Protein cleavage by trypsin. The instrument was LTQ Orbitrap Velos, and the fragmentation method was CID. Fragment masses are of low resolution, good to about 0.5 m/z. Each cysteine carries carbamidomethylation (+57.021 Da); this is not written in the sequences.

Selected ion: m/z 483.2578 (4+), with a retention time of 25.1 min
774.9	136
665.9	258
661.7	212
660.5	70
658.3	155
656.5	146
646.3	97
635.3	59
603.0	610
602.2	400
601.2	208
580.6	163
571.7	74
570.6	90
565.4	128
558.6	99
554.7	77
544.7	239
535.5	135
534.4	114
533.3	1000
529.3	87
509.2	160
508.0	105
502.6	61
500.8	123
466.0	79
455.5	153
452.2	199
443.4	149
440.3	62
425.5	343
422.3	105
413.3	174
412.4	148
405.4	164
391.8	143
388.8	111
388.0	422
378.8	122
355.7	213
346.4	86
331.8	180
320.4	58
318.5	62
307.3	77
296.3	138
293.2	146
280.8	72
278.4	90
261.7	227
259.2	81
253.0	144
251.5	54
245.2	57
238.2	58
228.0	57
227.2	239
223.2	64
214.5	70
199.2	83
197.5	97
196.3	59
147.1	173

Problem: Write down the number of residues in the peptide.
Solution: Length: 16 residues.

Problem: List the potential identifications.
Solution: {"KKPTM(+15.99)QLSPEIKPCEK": 0.99}

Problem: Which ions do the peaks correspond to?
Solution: 533.3 = y4, 388.0 = y6++, 602.2 = b5, 544.7 = y9++, 601.2 = y10++, 147.1 = y1, 455.5 = b4, 500.8 = y8++, 534.4 = y4 M+1, 422.3 = b7++, 466.0 = b8++, 635.3 = b11++

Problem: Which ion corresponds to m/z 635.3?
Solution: m/z 635.3 is assigned as b11++, that is, the first 11 residues (KKPTMQLSPEI), charge 2+.

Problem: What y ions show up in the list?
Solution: y1, y4, y6, y8, y9 and y10.

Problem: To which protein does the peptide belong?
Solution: WAP domain-containing protein (A0A8D1D1L5), residues 27 to 42; number of other genes with the same peptide: 1.

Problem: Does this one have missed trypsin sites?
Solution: Cleavage was missed after K1, for a total of 1.